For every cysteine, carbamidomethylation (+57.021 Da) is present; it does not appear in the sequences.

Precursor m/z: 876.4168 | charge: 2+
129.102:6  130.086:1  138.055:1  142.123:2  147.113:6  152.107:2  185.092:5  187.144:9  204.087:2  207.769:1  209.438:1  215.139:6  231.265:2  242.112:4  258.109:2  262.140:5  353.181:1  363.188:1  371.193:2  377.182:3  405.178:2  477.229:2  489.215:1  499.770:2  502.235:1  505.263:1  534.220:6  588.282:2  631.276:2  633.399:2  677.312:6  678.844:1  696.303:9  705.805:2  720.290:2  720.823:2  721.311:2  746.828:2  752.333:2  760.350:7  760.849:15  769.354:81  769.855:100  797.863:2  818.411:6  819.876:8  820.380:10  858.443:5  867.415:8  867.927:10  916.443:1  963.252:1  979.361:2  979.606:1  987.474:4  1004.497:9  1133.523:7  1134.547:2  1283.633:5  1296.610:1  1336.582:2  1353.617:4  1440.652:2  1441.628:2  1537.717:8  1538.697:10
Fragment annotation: {"769.855": "y13(2+) M+1", "769.354": "y13(2+)", "760.849": "y13-NH3(2+)", "820.380": "y14(2+) M+1", "187.144": "a2", "1004.497": "y8", "1537.717": "y13", "819.876": "y14(2+)", "867.415": "precursor-H2O(2+)", "760.350": "y13-H2O(2+)", "1133.523": "y9", "534.220": "int. PSGYE", "147.113": "y1", "818.411": "y7", "677.312": "y11(2+)", "129.102": "y1-H2O", "215.139": "b2", "262.140": "y2", "185.092": "int. PS", "987.474": "y8-NH3", "1353.617": "y11", "242.112": "int. PSG", "720.823": "y12(2+)", "1440.652": "y12", "477.229": "y4", "405.178": "int. PSGY", "1336.582": "y11-NH3", "1296.610": "y10", "363.188": "y3", "130.086": "y1-NH3"}
Call: LTPSGYEWGRQNTDK (confidence 90%)
Calculated monoisotopic mass: 1750.8275 Da
Bond coverage: 12 of 14
Organism: Homo sapiens
Measured neutral mass: 1750.819 Da
Order taken from the database: G9-Q11

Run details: The sample is from Homo sapiens. Sample conditions: method: Q Exactive, LC-MS/MS. Proteolysis: trypsin. The method of fragmentation was HCD.